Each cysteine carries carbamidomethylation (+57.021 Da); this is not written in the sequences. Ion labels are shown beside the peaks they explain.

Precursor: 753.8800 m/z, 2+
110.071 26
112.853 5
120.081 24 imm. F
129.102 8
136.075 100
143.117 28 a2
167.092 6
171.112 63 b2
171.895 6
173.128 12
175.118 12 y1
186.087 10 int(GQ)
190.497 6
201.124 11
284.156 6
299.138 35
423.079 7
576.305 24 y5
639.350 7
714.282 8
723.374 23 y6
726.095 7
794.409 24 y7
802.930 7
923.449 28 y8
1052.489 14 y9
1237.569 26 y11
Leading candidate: VAVGQEQ(+0.98)AFSVNTR
Confidence: firm
Modified residues: deamidation on Q7
Calculated monoisotopic mass: 1505.7474 Da
Explained intensity: 52%
Protein match: Filamin-C (FLNC, Q14315)
Position in protein: 978-991
Observed mass: 1505.745 Da
Residues the ladder does not order: V1-A2, G4-Q5, S10-T13

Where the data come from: The analysed material came from Homo sapiens. Conditions of this sample: method: SILAC spike-in standard, Q Exactive LC-MS/MS. Proteins were proteolysed with trypsin. Fragmentation = HCD.